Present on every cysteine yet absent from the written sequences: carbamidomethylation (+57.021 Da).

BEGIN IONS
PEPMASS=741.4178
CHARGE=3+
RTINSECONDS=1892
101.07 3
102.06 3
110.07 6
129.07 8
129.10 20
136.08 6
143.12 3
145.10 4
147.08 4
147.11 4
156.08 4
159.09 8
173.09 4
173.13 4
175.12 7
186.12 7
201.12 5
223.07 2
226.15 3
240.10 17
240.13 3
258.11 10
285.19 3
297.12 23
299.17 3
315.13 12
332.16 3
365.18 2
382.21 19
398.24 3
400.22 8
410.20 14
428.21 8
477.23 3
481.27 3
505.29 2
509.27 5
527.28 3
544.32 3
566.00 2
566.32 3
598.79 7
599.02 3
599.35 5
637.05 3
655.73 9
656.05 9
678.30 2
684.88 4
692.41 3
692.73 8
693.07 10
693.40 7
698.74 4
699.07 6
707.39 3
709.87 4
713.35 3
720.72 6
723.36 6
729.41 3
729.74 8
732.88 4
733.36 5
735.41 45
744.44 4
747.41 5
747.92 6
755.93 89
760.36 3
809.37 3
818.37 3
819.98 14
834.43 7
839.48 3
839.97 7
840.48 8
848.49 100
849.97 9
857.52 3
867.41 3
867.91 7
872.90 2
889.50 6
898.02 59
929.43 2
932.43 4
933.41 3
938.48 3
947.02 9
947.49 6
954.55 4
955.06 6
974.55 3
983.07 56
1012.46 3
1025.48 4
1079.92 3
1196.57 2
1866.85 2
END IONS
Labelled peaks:
101.07 → Imm-Q
102.06 → a1
129.07 → internal AG
173.13 → internal LS-28
175.12 → y1
186.12 → internal GK
201.12 → internal LS
226.15 → internal KP
240.10 → b2-18
258.11 → b2
285.19 → internal VGK
297.12 → b3-18
299.17 → internal QGL
315.13 → b3
400.22 → a4
410.20 → b4-18
428.21 → b4
509.27 → b5-18
527.28 → b5
544.32 → y5
707.39 → y13(2+)
735.41 → precursor-18(3+)
744.44 → y7
747.41 → y14-17(2+)
747.92 → y14-17(2+) 13C
755.93 → y14(2+)
819.98 → y15(2+)
839.48 → y16-18(2+)
839.97 → b16(2+)
840.48 → b16(2+) 13C
848.49 → y16(2+)
857.52 → y8
889.50 → y17-17(2+)
898.02 → y17(2+)
974.55 → y19-17(2+)
983.07 → y19(2+)
Interpretation: EQGLVGKPSQRNALSLQAGLR (very high, 99%)
PTMs: none
Molecular formula: C94H164N32O30
Precursor mass error: +1.1 ppm
Cleavages seen: 11 of 20
Residues the ladder does not order: E1-Q2, S9-A13, S15-L16, Q17-L20

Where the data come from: Conditions of this sample: run type: standard. Tandem mass spectra were obtained by HCD. The peptides are synthetic standards.